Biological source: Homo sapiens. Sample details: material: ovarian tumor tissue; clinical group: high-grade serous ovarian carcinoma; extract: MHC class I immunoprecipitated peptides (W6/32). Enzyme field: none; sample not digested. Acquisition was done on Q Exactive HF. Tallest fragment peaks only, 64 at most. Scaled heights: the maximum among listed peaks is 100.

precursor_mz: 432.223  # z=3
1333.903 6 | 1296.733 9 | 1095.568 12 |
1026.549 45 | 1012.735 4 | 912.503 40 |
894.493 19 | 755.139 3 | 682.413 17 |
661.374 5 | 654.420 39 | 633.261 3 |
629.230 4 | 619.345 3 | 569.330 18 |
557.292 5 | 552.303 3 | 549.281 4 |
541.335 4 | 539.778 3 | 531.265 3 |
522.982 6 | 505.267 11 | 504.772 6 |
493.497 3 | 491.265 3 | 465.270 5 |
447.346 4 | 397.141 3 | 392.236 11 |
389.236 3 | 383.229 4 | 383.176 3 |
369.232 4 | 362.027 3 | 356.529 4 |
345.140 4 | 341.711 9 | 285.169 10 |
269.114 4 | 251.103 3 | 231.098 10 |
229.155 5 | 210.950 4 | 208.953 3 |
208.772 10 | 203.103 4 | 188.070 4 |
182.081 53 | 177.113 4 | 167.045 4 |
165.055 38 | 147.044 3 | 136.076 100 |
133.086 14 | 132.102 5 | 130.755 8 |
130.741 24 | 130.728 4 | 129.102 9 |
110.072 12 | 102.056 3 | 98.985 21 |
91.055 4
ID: KRFHITENSY - 0.99
Modifications: none
Matched intensity: 64%
Residues whose order the peaks leave open: K1-H4
Annotation:
| m/z | ion |
|---|---|
| 102.056 | Imm-E |
| 110.072 | Imm-H |
| 136.076 | Imm-Y |
| 182.081 | y1 |
| 203.103 | internal TE-CO |
| 231.098 | internal TE |
| 251.103 | y2-H2O |
| 269.114 | y2 |
| 285.169 | b4²⁺ |
| 341.711 | b5²⁺ |
| 345.140 | internal TEN |
| 383.229 | b6-H2O²⁺ |
| 392.236 | b6²⁺ |
| 504.772 | b8-H2O²⁺ |
| 505.267 | b8-NH3²⁺ |
| 541.335 | a4 |
| 552.303 | b4-NH3 |
| 557.292 | b9²⁺ |
| 569.330 | b4 |
| 654.420 | a5 |
| 682.413 | b5 |
| 894.493 | b7-H2O |
| 912.503 | b7 |
| 1026.549 | b8 |
| 1095.568 | b9-H2O |